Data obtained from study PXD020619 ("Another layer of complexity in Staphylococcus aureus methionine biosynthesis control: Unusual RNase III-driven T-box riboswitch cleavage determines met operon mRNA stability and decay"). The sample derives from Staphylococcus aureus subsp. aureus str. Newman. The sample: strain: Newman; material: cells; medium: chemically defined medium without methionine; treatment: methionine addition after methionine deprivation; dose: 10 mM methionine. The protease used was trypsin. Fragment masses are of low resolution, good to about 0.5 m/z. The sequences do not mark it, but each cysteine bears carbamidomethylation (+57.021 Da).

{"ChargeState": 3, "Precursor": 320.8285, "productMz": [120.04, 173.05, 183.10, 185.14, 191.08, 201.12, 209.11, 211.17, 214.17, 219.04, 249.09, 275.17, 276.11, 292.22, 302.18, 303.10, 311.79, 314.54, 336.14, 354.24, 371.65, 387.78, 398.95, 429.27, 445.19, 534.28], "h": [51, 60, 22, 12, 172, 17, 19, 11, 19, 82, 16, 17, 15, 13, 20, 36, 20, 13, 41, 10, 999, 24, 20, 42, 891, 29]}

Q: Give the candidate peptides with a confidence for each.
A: {"AFAHYR[+10.0083]W": "almost certain, 99%"}

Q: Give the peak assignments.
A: 120.04 imm(F), 191.08 a2+, 219.04 b2+, 336.14 y4++, 371.65 y5++, 445.19 y6++, 534.28 y3+

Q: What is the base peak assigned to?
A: The peak at m/z 371.65 is the ion y5++, which here means the last 5 residues (AHYRW), charge 2+.

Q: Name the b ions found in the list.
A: b2.

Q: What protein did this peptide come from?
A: Small ribosomal subunit protein uS7 (rpsG, A6QEJ8), residues 150 to 156.

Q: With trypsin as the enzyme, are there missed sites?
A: Zero.